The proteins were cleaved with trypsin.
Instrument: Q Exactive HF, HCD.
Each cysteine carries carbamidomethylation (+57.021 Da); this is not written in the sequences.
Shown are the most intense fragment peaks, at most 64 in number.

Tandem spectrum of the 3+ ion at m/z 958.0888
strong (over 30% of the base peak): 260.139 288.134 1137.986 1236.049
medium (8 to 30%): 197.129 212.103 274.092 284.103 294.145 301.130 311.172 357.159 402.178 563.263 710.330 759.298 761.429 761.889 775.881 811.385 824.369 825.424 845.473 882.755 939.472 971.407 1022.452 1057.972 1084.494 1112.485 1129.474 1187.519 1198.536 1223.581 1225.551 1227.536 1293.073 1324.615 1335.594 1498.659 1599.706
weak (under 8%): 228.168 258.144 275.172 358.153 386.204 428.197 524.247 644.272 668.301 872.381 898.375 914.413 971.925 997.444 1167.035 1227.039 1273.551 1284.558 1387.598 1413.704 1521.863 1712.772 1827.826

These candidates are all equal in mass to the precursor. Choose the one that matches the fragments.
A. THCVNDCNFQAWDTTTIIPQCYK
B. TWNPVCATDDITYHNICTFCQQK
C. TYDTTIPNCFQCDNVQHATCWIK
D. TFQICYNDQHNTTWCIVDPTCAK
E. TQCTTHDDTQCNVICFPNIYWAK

B = TWNPVCATDDITYHNICTFCQQK. The number of matched b and y ions is 1 for A, 23 for B, 0 for C, 0 for D and 0 for E.

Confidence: very strong
Explained peaks: {"b2": 288.134, "a2": 260.139, "y20^2": 1236.049, "y18^2": 1137.986, "y10": 1335.594, "y7": 971.407, "y9": 1198.536, "b3": 402.178, "y17^2": 1057.972, "y16^2": 1022.452, "y21^2": 1293.073, "int NPV": 311.172, "y12": 1599.706, "y4": 563.263, "int PVC": 357.159, "y19^2": 1187.519, "y6": 811.385, "y20^3": 824.369, "y18-NH3^2": 1129.474, "y11": 1498.659, "y8": 1084.494, "y20-NH3^2": 1227.536, "int WN": 301.130, "int PV": 197.129, "y5": 710.330, "int NP": 212.103, "y14^2": 914.413, "y21-NH3^2": 1284.558, "y2": 275.172, "int PVCATD": 644.272, "y15^2": 971.925, "y10^2": 668.301, "y20-H2O^2": 1227.039, "y2-NH3": 258.144, "y3-NH3": 386.204, "int PVCA": 428.197, "y14": 1827.826, "b11": 1273.551}